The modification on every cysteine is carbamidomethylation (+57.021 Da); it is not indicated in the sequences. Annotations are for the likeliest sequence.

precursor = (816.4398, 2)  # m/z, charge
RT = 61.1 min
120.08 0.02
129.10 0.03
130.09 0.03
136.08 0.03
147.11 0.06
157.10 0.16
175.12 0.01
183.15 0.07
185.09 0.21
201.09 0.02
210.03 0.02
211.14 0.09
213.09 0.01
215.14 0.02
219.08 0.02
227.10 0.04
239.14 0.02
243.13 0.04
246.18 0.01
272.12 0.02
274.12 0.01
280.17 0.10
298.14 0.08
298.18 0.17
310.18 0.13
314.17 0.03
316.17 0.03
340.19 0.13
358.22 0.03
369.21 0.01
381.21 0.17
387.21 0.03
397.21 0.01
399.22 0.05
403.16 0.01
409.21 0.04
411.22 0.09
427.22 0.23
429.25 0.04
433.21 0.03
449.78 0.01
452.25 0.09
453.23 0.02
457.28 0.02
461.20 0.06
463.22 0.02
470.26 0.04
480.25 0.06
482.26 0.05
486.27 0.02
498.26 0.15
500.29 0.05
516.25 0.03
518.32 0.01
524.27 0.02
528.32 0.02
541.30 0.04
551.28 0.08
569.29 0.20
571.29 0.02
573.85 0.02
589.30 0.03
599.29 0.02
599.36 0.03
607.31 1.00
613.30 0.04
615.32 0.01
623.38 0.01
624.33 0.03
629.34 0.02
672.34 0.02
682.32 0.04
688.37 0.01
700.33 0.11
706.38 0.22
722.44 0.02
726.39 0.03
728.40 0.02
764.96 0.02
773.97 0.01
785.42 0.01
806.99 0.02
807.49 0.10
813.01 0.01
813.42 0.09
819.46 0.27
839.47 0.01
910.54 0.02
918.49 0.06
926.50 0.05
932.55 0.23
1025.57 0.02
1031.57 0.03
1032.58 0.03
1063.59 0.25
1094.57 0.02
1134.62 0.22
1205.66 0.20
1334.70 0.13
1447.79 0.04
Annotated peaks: y1-H2O = 129.10, y1-NH3 = 130.09, Imm-Y = 136.08, y1 = 147.11, a2 = 157.10, int PL-CO = 183.15, b2 = 185.09, int EA = 201.09, int PL = 211.14, int LE-CO = 215.14, int PE = 227.10, int LE = 243.13, int EAA = 272.12, int AAM = 274.12, b3-H2O = 280.17, int PEA = 298.14, b3 = 298.18, y2 = 310.18, int LEA = 314.17, int AMI = 316.17, int PLE = 340.19, int MIL = 358.22, y3 = 381.21, int AAMI = 387.21, int VPEA = 397.21, a4 = 399.22, int EAAM = 403.16, b4-H2O = 409.21, int PLEA = 411.22, b4 = 427.22, int AMIL = 429.25, int MILV = 457.28, int PEAY = 461.20, a5 = 470.26, b5-H2O = 480.25, int PLEAA = 482.26, b5 = 498.26, a6 = 541.30, b6-H2O = 551.28, b6 = 569.29, y5-H2O = 589.30, y5 = 607.31, int PLEAAM = 613.30, a7 = 672.34, b7-H2O = 682.32, y6-H2O = 688.37, b7 = 700.33, y6 = 706.38, a8 = 785.42, b8 = 813.42, y7 = 819.46, b9 = 926.50, y8 = 932.55, b10 = 1025.57, y9 = 1063.59, y10 = 1134.62, y11 = 1205.66, y12 = 1334.70, y13 = 1447.79
Best match: SPLEAAMILVPEAYK
Match confidence: very strong
Molecular formula: C75H122N16O22S
Intensity explained: 86%
Cleavages seen: 12 of 14
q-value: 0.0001
Taxon: Synechocystis sp.
Residues the ladder does not order: S1-P2, P11-E12

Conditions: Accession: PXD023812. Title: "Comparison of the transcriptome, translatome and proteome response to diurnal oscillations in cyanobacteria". The material is from Synechocystis sp. PCC 6803 substr. GT-I. Sample conditions: strain: PCC 6803 substrain GT-I; material: cells; medium: BG-11; setting: turbidostat photobioreactor, artificial day-night light regime, 7% CO2. Protein digestion was performed with trypsin. Spectra from Q Exactive HF, fragmentation method HCD.